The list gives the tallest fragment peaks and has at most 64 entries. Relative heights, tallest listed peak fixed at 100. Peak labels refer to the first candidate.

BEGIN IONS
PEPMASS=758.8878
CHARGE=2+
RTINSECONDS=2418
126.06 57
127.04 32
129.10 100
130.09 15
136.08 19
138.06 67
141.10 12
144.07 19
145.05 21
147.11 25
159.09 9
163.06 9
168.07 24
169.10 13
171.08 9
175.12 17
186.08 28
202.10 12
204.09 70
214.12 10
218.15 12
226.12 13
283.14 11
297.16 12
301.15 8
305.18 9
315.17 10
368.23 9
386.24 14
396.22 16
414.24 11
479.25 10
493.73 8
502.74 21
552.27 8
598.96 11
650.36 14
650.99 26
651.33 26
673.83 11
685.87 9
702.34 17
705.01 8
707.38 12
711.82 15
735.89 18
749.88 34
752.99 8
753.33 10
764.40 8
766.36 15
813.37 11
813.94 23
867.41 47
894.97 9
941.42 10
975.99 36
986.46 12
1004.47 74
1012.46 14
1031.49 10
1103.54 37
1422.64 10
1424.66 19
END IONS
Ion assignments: 147.11 -> y1, 218.15 -> y2, 305.18 -> y3, 479.25 -> y5, 651.33 -> y7, 766.36 -> y8, 867.41 -> y9, 1004.47 -> y10, 502.74 -> y10(2+), 1103.54 -> y11, 552.27 -> y11(2+), 673.83 -> y14(2+), 702.34 -> y15(2+), 315.17 -> b4, 414.24 -> b5, 650.36 -> b7, 129.10 -> y1-H2O, 130.09 -> y1-NH3, 986.46 -> y10-H2O, 493.73 -> y10-H2O(2+), 297.16 -> b4-H2O, 396.22 -> b5-H2O, 386.24 -> a5, 749.88 -> precursor-H2O(2+), 301.15 -> internal GGSV
Call: LGGSVVHTDATSSSAK (confident, 99%)
Formula: C62H105N19O25
Theoretical neutral mass: 1515.7529 Da
Precursor error: +5.4 ppm
Intensity explained: 44%
Backbone bonds with an ion: 12 of 15
From protein: Beta-galactosidase (100302607, A0A8R2R023)
Location: 2701-2716

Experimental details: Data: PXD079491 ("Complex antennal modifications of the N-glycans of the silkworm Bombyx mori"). Sample source (organism): Bombyx mori. Experimental condition: extract: HILIC glycopeptide enrichment, trypsin in-solution digest. Digestion was done with trypsin. Run on Q Exactive HF, fragmented with HCD.